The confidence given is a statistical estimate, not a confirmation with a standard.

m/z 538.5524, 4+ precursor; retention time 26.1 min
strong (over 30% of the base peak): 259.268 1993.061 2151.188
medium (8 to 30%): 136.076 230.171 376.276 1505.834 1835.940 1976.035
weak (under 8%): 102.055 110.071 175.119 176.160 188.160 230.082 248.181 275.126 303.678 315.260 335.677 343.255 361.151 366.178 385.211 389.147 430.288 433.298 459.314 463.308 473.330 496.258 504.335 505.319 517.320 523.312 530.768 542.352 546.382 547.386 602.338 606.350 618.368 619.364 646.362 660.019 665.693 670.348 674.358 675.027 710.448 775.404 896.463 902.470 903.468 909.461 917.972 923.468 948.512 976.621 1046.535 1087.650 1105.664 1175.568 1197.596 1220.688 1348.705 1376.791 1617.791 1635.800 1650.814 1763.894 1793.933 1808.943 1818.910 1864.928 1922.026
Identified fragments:
mz,ion
376.276,y1
505.319,y2
619.364,y3
976.621,y4
1105.664,y5
1220.688,y6
1376.791,y7
1505.834,y8
1808.943,y11
343.255,b1
430.288,b2
517.320,b3
646.362,b4
775.404,b5
1046.535,b7
1175.568,b8
602.338,y3-NH3
1087.650,y5-H2O
896.463,y11-NH3(2+)
315.260,a1
618.368,a4
2151.188,prec
102.055,imm. E
230.171,cleaved tag
First choice: [TMT6plex]-LSSEERDEK[TMT6plex]NEK[TMT6plex], 99%
Elemental formula: C82[13C]12H158N21[15N]3O32 | Monoisotopic mass: 2150.1788 Da | Backbone bonds with an ion: 11 of 11 | Protein: Putative cysteine desulfurase IscS 1 (iscS1, O34599) | Organism: Bacillus subtilis

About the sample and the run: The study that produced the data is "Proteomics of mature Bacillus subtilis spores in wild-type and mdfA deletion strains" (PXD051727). The sample was obtained from Bacillus subtilis PY79. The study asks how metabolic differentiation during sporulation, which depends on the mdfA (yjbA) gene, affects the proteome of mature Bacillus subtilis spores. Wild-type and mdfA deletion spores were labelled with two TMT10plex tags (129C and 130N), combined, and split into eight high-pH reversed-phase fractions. The sample: strain: PY79; material: mature spores; extract: high pH reversed-phase peptide fraction; fraction: 2. The peptides result from digestion with trypsin. Recorded on Orbitrap Fusion.